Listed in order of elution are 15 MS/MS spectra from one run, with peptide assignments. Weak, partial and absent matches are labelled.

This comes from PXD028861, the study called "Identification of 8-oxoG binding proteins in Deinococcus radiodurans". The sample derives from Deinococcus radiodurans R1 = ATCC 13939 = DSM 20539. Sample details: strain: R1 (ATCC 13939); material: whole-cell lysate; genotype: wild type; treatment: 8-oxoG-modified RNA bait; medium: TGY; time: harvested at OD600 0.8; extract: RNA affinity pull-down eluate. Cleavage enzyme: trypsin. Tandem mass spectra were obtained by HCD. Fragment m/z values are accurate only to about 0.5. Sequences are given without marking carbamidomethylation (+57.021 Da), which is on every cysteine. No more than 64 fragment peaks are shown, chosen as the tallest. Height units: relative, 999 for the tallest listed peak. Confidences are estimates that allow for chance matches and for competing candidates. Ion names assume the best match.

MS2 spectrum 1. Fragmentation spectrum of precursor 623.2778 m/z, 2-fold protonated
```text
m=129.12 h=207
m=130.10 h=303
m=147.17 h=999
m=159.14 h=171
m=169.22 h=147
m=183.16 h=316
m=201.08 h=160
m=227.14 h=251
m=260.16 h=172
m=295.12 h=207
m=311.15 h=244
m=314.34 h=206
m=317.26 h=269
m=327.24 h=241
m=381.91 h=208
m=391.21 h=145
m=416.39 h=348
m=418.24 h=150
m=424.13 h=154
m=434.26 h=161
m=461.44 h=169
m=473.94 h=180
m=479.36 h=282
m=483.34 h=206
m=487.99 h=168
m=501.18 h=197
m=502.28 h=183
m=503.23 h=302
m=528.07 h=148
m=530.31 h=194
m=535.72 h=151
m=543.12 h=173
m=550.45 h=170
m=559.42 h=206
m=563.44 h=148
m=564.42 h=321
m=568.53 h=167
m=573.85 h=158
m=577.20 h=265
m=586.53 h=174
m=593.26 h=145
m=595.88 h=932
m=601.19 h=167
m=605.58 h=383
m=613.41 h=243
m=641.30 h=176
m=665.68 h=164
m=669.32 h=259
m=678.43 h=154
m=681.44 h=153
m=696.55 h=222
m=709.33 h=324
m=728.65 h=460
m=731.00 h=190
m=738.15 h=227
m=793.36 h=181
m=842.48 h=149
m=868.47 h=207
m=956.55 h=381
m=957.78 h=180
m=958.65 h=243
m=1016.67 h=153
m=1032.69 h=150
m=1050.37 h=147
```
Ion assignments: no ion series assigned
Possible sequences: unknown
Precursor neutral mass: 1244.541 Da

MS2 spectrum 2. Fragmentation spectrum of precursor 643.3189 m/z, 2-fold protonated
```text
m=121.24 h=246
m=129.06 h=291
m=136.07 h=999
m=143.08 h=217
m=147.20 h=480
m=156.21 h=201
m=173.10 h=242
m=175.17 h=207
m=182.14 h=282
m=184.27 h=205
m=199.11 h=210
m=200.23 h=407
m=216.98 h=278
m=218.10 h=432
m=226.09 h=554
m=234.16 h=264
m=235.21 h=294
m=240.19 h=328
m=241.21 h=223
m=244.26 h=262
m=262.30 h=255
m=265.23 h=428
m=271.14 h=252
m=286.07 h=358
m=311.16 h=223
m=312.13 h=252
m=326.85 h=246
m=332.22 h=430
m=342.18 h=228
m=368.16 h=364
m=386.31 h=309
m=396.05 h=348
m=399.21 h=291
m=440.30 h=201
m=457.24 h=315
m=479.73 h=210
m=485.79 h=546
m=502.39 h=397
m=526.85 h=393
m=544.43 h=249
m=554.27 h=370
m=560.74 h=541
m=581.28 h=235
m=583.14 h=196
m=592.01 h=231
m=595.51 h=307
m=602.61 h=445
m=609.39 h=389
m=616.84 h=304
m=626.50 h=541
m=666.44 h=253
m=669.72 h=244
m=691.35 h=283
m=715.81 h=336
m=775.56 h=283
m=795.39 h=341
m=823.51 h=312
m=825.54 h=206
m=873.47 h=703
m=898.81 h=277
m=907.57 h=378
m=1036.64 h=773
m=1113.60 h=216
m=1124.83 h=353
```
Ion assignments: no ion series assigned
Possible sequences: unidentified
Precursor neutral mass: 1284.623 Da

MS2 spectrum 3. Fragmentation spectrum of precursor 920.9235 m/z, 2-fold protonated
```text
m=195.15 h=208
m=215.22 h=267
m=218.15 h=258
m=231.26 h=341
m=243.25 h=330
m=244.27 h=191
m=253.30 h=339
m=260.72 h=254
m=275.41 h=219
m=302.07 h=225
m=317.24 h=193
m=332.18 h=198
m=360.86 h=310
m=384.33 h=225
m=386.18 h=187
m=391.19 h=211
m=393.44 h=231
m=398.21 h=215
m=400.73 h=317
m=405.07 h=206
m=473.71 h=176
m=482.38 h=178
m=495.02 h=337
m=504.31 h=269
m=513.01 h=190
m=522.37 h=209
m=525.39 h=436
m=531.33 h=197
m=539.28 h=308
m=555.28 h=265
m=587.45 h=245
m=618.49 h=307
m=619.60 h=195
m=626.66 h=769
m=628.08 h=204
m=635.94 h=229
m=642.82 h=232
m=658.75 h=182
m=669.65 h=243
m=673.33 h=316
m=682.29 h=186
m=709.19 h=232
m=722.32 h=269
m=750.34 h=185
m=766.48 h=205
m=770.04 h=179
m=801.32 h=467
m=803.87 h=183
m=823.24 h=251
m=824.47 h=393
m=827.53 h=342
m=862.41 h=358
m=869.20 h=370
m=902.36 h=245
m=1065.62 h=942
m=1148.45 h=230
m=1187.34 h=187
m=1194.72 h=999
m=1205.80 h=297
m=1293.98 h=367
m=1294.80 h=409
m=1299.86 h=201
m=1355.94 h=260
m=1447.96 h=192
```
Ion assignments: no ion series assigned
Possible sequences: not identified
Precursor neutral mass: 1839.832 Da

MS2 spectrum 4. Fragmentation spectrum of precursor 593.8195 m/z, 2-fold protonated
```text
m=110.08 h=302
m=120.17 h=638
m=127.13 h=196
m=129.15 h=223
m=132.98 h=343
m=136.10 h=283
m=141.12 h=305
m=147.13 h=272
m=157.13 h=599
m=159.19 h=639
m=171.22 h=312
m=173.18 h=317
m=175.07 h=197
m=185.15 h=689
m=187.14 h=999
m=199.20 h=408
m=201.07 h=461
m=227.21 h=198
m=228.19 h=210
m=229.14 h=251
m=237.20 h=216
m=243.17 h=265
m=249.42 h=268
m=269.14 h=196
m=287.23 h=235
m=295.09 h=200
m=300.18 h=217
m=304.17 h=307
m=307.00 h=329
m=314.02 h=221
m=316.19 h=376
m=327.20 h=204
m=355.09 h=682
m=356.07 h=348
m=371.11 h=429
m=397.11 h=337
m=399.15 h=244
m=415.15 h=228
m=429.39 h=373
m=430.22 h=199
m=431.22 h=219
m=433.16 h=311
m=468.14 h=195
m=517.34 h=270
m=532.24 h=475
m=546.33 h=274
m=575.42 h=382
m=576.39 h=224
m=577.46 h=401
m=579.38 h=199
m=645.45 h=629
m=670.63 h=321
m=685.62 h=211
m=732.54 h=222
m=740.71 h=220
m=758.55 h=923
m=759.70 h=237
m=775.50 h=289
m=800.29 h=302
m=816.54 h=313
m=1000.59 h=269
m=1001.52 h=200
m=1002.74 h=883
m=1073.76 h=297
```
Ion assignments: 175.07 is y1 +R, 304.17 is y2 +E, 433.16 is y3 +E, 532.24 is y4 +V, 645.45 is y5 +L, 758.55 is y6 +L, 1000.59 is y8 +EL, 187.14 is b2 +GE, 316.19 is b3 +E, 429.39 is b4 +L, 157.13 is y1-18, 287.23 is y2-17, 159.19 is a2, 759.70 is y6 iso1, 1001.52 is y8 iso1
Possible sequences:
  GEELLLVEER (confidence 99%)
Theoretical neutral mass: 1185.6241 Da
Precursor error: +0.3 ppm
Cleavages seen: 8 of 9
Precursor neutral mass: 1185.624 Da

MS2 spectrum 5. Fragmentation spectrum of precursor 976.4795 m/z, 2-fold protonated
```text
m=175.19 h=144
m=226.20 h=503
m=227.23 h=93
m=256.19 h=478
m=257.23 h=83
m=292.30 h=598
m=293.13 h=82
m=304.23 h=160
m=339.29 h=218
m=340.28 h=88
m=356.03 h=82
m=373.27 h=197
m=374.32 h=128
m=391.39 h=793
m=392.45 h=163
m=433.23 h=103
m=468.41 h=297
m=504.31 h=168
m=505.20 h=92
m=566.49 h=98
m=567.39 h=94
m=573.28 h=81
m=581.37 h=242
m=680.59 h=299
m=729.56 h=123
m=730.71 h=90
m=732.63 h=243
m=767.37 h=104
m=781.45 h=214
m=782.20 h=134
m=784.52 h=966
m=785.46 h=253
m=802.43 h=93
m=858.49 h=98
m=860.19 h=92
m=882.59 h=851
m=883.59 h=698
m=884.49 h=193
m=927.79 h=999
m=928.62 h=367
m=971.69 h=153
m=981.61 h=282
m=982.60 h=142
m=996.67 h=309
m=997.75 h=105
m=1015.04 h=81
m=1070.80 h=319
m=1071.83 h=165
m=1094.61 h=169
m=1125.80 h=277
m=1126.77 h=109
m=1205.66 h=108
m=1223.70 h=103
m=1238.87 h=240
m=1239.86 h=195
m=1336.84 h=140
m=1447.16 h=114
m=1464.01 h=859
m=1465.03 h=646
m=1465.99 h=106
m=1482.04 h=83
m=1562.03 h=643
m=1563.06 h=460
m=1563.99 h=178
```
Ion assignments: 175.19 is y1 +R, 304.23 is y2 +E, 504.31 is y4 +AE, 785.46 is y6 +NS(ph), 882.59 is y7 +P, 981.61 is y8 +V, 1094.61 is y9 +I, 1223.70 is y10 +E, 1336.84 is y11 +L, 1562.03 is y13 +PQ, 781.45 is y13^2, 292.30 is b2 +YK, 391.39 is b3 +V, 729.56 is b6 +PQL, 971.69 is b8 +EI, 1070.80 is b9 +V, 767.37 is y6-18, 784.52 is y7-98, 996.67 is y9-98, 1125.80 is y10-98, 1205.66 is y10-18, 1238.87 is y11-98, 1464.01 is y13-98, 732.63 is y13-98^2, 927.79 is parent-98^2, 392.45 is b3 iso1, 982.60 is y8 iso1, 997.75 is y9-98 iso1, 1071.83 is b9 iso1, 1126.77 is y10-98 iso1, 1239.86 is y11-98 iso1, 1465.03 is y13-98 iso1, 1563.06 is y13 iso1
Possible sequences:
  YKVPQLEIVPNS(ph)AEER (confidence 99%)
Theoretical neutral mass: 1950.9452 Da
Precursor error: -0.4 ppm
Cleavages seen: 11 of 15
Precursor neutral mass: 1950.944 Da

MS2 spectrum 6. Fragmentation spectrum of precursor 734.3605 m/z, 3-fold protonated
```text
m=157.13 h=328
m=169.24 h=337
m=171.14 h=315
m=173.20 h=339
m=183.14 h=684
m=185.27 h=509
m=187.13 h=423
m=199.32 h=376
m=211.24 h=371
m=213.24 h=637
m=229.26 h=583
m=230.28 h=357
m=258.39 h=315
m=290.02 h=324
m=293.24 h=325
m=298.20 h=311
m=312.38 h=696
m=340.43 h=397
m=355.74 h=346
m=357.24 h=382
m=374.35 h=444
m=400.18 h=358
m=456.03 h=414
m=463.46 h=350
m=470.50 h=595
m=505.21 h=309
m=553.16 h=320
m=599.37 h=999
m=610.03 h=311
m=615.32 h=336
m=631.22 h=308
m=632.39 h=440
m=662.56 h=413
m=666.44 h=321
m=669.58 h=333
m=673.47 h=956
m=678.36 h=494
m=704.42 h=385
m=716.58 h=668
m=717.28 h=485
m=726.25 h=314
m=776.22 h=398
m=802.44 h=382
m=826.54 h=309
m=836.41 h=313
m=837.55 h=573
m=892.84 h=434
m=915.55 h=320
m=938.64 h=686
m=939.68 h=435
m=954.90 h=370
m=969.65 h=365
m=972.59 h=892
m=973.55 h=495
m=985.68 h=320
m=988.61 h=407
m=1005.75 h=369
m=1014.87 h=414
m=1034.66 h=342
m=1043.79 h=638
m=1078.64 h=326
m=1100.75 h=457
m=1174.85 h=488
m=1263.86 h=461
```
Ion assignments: no ion series assigned
Possible sequences: none found
Precursor neutral mass: 2200.060 Da

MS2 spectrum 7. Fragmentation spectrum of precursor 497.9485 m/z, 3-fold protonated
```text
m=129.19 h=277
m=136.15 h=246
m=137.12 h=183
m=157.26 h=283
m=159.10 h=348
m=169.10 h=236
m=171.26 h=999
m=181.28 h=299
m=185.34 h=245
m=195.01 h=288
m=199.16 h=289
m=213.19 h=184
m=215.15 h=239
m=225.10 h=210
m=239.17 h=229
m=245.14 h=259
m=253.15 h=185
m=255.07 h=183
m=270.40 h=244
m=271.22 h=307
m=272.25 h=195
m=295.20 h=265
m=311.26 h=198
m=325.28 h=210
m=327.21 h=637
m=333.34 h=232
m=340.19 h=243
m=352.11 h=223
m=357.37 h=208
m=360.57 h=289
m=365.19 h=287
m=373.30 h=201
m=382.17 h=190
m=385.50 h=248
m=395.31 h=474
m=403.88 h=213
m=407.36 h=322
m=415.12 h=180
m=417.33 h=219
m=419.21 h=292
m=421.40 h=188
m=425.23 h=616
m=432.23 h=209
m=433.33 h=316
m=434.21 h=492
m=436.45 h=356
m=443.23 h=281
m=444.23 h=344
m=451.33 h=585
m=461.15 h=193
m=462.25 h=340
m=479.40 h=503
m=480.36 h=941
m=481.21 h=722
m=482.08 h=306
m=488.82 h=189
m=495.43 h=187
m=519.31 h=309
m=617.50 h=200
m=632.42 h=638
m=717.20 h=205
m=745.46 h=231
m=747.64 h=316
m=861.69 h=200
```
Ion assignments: 333.34 is y3 +GEK, 519.31 is y4 +W, 632.42 is y5 +L, 745.46 is y6 +L, 373.30 is y6^2, 480.36 is y8^2 +TL, 436.45 is b4, 747.64 is b7 +PTL, 129.19 is y1-18, 159.10 is immonium W
Possible sequences:
  QVHAPTLLLWGEK (confidence 45%)
Precursor neutral mass: 1490.824 Da

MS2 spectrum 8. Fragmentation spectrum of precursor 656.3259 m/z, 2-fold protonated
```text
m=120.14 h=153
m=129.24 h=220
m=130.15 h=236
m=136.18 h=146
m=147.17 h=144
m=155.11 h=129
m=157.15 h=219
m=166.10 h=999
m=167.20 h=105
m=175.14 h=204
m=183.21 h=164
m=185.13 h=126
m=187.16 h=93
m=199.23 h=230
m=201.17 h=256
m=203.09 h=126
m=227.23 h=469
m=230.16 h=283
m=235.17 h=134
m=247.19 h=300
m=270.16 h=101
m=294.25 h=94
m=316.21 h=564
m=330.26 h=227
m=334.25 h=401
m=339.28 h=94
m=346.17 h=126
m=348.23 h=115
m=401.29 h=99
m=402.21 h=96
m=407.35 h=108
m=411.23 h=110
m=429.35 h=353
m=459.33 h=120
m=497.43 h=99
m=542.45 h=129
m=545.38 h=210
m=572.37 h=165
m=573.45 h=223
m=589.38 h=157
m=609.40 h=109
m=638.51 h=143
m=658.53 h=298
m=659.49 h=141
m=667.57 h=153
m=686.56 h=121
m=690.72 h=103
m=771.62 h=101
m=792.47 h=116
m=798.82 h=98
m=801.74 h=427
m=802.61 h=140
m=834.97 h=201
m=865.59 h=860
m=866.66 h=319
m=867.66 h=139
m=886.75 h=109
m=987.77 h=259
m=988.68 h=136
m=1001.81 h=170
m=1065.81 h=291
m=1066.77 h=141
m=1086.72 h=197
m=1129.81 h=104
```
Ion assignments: no ion series assigned
Possible sequences: no confident match
Precursor neutral mass: 1310.637 Da

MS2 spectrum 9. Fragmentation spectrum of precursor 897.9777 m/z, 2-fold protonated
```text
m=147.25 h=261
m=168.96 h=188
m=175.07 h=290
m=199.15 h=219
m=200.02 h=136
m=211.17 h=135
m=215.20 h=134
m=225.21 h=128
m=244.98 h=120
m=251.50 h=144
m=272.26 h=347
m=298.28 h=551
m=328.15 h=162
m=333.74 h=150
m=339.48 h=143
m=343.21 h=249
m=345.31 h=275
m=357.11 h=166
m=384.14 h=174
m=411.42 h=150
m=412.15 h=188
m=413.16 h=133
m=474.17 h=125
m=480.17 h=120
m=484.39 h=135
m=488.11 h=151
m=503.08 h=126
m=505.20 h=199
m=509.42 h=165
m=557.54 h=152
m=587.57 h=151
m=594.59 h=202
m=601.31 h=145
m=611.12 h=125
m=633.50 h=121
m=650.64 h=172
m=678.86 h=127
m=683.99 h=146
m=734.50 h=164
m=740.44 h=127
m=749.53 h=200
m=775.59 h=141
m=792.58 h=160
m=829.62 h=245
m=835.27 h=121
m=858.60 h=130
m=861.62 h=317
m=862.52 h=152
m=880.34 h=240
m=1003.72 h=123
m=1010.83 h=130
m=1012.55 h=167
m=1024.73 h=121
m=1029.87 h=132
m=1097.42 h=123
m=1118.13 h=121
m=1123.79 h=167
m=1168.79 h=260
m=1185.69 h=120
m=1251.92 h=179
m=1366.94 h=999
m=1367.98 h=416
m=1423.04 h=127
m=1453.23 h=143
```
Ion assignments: 147.25 is y1 +K, 861.62 is y8, 1024.73 is y9 +Y, 1168.79 is y11 +GS, 1366.94 is y13 +PT, 683.99 is y13^2, 740.44 is y14^2 +L, 215.20 is b2 +TL, 298.28 is b3-18, 411.42 is b4-18, 862.52 is y8 iso1, 1367.98 is y13 iso1
Possible sequences:
  TLTLPTGSYTNVLTGEK (confidence 70%)
Precursor neutral mass: 1793.941 Da

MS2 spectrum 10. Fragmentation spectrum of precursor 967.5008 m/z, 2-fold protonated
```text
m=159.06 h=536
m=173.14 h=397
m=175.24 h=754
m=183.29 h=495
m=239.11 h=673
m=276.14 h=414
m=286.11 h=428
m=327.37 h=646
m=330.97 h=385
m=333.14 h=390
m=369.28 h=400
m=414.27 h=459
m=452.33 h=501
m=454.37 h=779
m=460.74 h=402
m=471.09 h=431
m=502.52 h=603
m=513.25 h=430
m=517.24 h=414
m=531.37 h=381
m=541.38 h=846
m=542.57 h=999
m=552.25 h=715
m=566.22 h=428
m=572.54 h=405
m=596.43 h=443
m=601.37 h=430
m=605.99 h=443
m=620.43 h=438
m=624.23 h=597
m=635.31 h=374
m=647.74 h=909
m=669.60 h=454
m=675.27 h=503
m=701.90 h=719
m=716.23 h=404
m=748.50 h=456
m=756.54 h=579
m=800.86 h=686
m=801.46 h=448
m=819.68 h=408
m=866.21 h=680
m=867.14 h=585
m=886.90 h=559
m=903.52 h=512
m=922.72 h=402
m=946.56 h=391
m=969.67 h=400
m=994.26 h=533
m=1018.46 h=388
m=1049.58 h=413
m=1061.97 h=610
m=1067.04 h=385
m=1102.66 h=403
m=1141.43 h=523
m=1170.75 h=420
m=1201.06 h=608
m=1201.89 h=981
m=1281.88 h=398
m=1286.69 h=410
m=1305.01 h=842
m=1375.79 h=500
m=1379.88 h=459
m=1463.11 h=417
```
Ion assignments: no ion series assigned
Possible sequences: unidentified
Precursor neutral mass: 1932.987 Da

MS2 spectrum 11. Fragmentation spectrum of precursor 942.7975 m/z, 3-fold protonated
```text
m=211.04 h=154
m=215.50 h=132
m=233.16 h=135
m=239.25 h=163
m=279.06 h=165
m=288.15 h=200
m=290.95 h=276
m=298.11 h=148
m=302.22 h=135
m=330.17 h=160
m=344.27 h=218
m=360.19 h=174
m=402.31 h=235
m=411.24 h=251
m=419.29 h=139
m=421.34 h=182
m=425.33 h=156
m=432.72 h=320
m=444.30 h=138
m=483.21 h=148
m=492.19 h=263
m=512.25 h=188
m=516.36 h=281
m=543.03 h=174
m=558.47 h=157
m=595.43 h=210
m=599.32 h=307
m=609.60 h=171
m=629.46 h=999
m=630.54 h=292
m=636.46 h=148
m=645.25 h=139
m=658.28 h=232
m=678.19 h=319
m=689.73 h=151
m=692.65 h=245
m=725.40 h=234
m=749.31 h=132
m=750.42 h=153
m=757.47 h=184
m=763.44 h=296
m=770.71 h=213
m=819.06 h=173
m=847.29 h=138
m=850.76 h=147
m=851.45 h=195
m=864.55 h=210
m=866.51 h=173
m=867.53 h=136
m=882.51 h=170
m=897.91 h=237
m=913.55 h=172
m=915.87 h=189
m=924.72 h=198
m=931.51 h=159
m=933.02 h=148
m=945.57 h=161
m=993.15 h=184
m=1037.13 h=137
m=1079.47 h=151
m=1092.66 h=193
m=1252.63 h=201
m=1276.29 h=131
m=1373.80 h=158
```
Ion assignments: no ion series assigned
Possible sequences: no peptide assigned
Precursor neutral mass: 2825.371 Da

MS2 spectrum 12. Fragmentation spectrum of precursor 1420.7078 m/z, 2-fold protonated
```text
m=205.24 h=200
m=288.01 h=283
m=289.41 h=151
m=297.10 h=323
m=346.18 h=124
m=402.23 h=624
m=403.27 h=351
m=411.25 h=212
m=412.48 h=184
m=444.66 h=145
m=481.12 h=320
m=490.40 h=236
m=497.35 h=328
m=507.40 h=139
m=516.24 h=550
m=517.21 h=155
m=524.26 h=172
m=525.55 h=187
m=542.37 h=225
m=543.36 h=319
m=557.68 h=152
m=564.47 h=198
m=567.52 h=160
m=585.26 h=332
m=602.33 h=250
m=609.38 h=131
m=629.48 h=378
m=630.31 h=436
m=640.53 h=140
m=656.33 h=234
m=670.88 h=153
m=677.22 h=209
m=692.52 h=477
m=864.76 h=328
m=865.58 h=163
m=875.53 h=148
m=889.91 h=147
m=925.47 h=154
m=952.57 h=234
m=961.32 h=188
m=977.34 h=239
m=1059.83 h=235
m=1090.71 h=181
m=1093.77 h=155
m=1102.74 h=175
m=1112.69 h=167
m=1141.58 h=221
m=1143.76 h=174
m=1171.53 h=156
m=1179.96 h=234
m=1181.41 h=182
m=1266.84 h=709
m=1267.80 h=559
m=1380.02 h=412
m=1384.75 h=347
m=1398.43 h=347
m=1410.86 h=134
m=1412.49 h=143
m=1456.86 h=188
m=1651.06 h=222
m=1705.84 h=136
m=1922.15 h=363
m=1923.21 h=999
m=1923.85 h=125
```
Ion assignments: no ion series assigned
Possible sequences: not identified
Precursor neutral mass: 2839.401 Da

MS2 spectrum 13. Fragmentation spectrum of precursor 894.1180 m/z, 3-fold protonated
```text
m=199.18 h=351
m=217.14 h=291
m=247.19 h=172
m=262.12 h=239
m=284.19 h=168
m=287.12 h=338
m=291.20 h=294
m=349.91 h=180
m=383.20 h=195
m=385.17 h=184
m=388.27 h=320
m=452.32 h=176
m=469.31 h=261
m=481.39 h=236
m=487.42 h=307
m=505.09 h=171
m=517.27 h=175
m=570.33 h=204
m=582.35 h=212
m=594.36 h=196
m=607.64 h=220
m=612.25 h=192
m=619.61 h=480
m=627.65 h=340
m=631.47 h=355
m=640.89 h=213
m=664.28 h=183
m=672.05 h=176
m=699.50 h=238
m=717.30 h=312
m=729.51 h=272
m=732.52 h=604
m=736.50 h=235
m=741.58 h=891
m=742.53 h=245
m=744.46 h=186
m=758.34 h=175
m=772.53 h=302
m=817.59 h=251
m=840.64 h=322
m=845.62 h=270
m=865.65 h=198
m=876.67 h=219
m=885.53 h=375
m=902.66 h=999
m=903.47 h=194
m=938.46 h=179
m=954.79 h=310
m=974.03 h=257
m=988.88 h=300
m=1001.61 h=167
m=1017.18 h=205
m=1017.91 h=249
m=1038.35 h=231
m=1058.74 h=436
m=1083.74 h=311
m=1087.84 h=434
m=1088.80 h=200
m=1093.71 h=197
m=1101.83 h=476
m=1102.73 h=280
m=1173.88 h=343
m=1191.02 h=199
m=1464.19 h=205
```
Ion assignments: no ion series assigned
Possible sequences: not identified
Precursor neutral mass: 2679.332 Da

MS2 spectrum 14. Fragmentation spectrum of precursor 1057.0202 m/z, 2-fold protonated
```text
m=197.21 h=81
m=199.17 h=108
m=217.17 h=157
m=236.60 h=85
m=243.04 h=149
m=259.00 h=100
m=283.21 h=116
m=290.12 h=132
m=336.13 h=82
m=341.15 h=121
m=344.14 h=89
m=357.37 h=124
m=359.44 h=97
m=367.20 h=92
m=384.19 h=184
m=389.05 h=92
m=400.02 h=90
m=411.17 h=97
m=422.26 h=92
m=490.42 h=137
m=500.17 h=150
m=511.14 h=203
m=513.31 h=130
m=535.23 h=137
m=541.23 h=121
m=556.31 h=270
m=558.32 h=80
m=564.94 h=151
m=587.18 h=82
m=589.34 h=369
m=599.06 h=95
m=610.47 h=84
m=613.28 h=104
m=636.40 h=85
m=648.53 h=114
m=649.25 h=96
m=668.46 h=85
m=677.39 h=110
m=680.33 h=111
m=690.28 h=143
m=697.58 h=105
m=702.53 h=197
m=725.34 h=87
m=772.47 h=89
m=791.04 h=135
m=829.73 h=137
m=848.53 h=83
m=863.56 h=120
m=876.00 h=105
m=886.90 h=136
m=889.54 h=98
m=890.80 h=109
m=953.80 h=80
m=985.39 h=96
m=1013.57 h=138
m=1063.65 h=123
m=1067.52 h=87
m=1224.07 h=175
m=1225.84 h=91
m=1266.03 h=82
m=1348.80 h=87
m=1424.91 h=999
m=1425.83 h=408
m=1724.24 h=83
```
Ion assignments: no ion series assigned
Possible sequences: unassigned
Precursor neutral mass: 2112.026 Da

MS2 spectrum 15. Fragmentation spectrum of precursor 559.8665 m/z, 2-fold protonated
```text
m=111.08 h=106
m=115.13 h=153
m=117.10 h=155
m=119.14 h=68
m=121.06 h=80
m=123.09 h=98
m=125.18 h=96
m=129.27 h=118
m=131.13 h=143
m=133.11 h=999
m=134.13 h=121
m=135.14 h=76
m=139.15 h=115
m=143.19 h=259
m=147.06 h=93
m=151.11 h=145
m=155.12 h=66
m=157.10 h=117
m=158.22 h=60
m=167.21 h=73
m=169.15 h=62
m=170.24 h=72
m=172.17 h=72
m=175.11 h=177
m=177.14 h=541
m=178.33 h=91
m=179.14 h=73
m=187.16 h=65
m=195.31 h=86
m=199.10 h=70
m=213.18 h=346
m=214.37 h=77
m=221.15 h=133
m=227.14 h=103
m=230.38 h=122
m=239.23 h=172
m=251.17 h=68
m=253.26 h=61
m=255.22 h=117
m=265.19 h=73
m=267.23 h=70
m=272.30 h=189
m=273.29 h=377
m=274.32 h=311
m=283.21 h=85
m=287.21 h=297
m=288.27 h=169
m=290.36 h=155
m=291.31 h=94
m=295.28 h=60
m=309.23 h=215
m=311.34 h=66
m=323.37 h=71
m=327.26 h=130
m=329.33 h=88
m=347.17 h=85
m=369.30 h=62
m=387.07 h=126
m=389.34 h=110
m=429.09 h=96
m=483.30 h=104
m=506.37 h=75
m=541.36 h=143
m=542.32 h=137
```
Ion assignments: no ion series assigned
Possible sequences: none found
Precursor neutral mass: 1117.718 Da